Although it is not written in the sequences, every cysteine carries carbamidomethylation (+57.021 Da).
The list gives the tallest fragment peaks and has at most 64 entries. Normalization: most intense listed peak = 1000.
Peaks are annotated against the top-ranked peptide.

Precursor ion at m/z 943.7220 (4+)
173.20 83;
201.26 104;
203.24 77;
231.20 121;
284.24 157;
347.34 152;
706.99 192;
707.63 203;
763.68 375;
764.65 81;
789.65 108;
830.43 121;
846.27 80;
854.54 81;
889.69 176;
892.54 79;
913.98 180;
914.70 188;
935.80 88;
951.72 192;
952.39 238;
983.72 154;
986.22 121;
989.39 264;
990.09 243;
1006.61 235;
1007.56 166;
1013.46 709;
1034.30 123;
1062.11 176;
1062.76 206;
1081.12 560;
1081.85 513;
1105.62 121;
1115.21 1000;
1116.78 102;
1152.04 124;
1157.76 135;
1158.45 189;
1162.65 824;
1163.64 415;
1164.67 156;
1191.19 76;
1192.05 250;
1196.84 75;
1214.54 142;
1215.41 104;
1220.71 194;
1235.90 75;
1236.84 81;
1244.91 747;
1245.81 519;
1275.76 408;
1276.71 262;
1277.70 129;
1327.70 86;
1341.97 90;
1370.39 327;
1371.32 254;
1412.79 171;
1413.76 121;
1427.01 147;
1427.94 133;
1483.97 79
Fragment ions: y3 +TAR 347.34, y9 1006.61, y10 +V 1105.62, y11 +G 1162.65, y12 +L 1275.76, y13 +H 1412.79, y13^2+ 706.99, y17^2+ 935.80, y18^2+ +T 986.22, y22^2+ 1244.91, y22^3+ 830.43, y24^2+ +GH 1341.97, y25^2+ +G 1370.39, y25^3+ 913.98, y26^2+ +L 1427.01, y29^3+ +FAL 1062.11, y30^3+ +G 1081.12, y32^3+ +ET 1157.76, y34^3+ +ST 1220.71, b2 +LS 201.26, b18^2+ 952.39, y22-H2O^2+ 1235.90, b3-H2O 284.24, a2 173.20, a11 1062.76, y7 or y14^2+ 763.68, y27^3+ or y9-NH3 989.39, y9 M+1 1007.56, y11 M+1 1163.64, y12 M+1 1276.71, y13 M+1 1413.76
Putative IDs:
  LSTETGFALLGGHPCFLTTQDIHLGVNESLTDTAR (0.99)
Chemical formula: C164H259N45O55S; Monoisotopic mass: 3770.8574 Da; Precursor mass error: +0.4 ppm; Bonds covered: 17 of 34; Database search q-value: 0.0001; Protein match: Ornithine transcarbamylase, mitochondrial (OTC, P00480); Location: 95-129; Organism: Homo sapiens; Stretches of unproven order: E4-T5, F7-L9, G12-H13, P14-L17, T19-I22, N27-D32, T33-R35

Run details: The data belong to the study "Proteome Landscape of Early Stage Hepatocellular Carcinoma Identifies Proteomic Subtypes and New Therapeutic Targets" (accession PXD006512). Species sampled: Homo sapiens. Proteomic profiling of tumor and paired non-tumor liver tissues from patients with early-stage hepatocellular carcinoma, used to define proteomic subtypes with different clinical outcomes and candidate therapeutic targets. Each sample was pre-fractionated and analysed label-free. The protease used was trypsin. Acquisition: HCD on Orbitrap Fusion. Expect fragment mass errors of up to 0.5 m/z.